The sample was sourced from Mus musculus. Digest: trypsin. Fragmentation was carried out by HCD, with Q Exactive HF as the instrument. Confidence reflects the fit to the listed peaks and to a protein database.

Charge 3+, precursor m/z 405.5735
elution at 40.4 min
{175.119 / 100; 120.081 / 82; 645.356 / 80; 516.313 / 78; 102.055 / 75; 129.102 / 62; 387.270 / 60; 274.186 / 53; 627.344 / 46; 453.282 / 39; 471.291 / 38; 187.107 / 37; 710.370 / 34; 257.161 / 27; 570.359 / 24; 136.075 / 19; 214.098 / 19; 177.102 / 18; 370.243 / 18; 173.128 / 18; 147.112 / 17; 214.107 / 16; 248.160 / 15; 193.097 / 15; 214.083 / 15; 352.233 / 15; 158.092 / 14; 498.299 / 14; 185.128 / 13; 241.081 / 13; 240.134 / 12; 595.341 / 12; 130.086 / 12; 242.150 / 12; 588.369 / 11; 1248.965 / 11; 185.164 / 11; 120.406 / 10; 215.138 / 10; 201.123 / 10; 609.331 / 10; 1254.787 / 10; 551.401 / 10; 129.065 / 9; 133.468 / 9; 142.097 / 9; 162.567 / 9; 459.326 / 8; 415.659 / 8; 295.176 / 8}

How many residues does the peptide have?
10 residues.

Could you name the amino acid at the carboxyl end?
It is arginine (R).

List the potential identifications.
KQITVEELVR, probability 0.99

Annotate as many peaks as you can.
  102.055 imm(E)
  120.081 b2-H2O^2
  158.092 y1-NH3
  173.128 int. TV-CO
  175.119 y1
  201.123 int. TV
  215.138 int. IT
  240.134 b2-NH3
  242.150 int. QI
  257.161 b2
  274.186 y2
  352.233 b3-H2O
  370.243 b3
  387.270 y3
  453.282 b4-H2O
  471.291 b4
  498.299 y4-H2O
  516.313 y4
  570.359 b5
  627.344 y5-H2O
  645.356 y5

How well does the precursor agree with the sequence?
theoretical_mz=405.5750; error=-3.6 ppm.

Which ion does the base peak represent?
It is y1 at m/z 175.119: the last residue (R), charge 1+.

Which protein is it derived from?
Plectin (Plec, Q9QXS1), residues 4034 to 4043.

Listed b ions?
b2, b3, b4 and b5.